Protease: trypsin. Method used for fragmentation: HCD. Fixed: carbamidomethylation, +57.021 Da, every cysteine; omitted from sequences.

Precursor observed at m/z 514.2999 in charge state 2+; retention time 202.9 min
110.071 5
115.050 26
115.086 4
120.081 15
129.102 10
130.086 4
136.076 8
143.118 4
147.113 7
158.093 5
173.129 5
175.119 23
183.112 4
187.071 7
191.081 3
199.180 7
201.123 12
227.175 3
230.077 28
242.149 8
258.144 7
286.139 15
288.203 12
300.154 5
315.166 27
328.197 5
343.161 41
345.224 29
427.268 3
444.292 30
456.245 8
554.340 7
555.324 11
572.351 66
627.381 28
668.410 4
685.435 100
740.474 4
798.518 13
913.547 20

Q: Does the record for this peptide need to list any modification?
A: Yes, it is modified: carbamylation on the N-terminus.

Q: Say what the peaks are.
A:
y1 +R 175.119
y2 +L 288.203
y3 +G 345.224
y4 +V 444.292
y5 +Q 572.351
y6 +L 685.435
y7 +I 798.518
y8 +D 913.547
b1 +[Carbamyl]-A 115.050
b2 +D 230.077
b3 +I 343.161
b4 +L 456.245
y1-NH3 158.093
y3-NH3 328.197
y4-NH3 427.268
y5-NH3 555.324
y6-NH3 668.410
a3 315.166
internal IL-CO 199.180
internal IL 227.175
internal LQ 242.149

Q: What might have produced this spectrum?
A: [Carbamyl]-ADILQVGLR
Posterior probability: 99%

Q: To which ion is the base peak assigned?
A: m/z 685.435 = y6; the last 6 residues (LQVGLR), charge 1+.

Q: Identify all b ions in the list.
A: b1, b2, b3 and b4.

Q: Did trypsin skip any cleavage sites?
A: Count: 0.

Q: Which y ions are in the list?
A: y1, y2, y3, y4, y5, y6, y7 and y8.